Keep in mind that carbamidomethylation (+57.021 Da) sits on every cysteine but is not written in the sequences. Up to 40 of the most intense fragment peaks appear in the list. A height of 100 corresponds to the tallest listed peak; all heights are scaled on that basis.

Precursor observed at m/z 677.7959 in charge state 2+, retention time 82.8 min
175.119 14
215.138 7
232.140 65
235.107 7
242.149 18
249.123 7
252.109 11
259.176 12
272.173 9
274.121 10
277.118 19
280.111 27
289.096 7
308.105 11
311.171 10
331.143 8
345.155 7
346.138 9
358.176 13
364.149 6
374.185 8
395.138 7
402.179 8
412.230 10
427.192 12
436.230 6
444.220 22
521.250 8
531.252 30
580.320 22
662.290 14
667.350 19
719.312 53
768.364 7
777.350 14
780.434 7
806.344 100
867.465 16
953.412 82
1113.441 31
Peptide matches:
1. AGLCFSGMSPDGR [99%]
PTMs: only the fixed ones; Molecular formula: C55H87N17O19S2; Cleavages seen: 9 of 12; Protein's organism: Ruegeria pomeroyi; Observed mass: 1353.577 Da
Matched peaks: 806.344 -> y(8) | 953.412 -> y(9) | 232.140 -> y(2) | 719.312 -> y(7) | 1113.441 -> y(10) | 531.252 -> y(5) | 280.111 -> internal-CF-CO | 444.220 -> y(4) | 242.149 -> b(3) | 662.290 -> y(6) | 175.119 -> y(1) | 427.192 -> y(4)-NH3 | 308.105 -> internal-CF | 274.121 -> internal-LC | 374.185 -> a(4) | 331.143 -> internal-GLC | 402.179 -> b(4) | 395.138 -> internal-CFS | 235.107 -> internal-FS

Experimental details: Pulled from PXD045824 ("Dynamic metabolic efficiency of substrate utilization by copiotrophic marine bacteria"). The study's record names Alteromonas macleodii and Ruegeria pomeroyi DSS-3. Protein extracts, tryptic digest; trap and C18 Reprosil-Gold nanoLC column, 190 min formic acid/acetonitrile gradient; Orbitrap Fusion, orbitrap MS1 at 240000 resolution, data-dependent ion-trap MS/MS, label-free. Recorded for this sample: strain: DSS-3; material: cells; medium: acetate. The proteins underwent trypsin digestion. Data were collected on Orbitrap Fusion.